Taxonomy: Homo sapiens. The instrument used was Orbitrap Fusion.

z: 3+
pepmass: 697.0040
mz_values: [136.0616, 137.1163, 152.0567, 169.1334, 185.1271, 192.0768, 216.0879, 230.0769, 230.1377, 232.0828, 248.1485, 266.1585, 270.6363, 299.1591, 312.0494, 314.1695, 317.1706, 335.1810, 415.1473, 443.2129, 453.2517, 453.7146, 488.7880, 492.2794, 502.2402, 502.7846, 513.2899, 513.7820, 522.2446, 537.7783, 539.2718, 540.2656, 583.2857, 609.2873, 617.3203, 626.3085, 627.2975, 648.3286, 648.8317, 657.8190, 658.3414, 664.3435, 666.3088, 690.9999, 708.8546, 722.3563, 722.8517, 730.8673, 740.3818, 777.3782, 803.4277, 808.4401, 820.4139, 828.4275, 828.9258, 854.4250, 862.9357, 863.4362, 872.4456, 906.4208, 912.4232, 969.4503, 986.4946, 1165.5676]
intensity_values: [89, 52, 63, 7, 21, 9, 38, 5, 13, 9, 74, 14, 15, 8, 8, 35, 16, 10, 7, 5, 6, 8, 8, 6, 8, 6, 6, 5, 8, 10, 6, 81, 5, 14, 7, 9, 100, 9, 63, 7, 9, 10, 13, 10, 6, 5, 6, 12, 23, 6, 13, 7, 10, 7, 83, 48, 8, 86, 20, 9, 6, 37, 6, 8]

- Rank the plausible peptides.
  EK(+8.01)S(+79.97)PVR(+10.01)EPVDNLSPEER(+10.01) (confidence 99%)

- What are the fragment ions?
    627.2975 y5
  863.4362 y15-H3PO4(2+)
  828.9258 y14(2+)
  540.2656 y4
  248.1485 b2-H2O
  854.4250 y7
  969.4503 y8
  314.1695 y2
  740.3818 y6
  185.1271 y1
  270.6363 y4(2+)
  266.1585 b2
  609.2873 y5-H2O
  666.3088 b11-H2O(2+)
  730.8673 y12(2+)
  335.1810 b3-H3PO4
  664.3435 precursor-H3PO4(3+)
  820.4139 y14-NH3(2+)
  690.9999 precursor-H2O(3+)
  626.3085 internal-PVDNLS
  906.4208 b7-H2O
  1165.5676 y10
  502.2402 b8-H2O(2+)
  453.7146 b7-H2O(2+)
  415.1473 b3-H2O
  912.4232 y15(2+)
  777.3782 b6-H2O
  722.8517 b12-H2O(2+)
  492.2794 internal-PVR(+10.01)E
  230.0769 internal-DN
  583.2857 y10(2+)
  443.2129 y3

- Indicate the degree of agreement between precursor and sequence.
  The m/z should be 697.0034 in theory, so the error is +0.9 ppm.

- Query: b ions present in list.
  b2.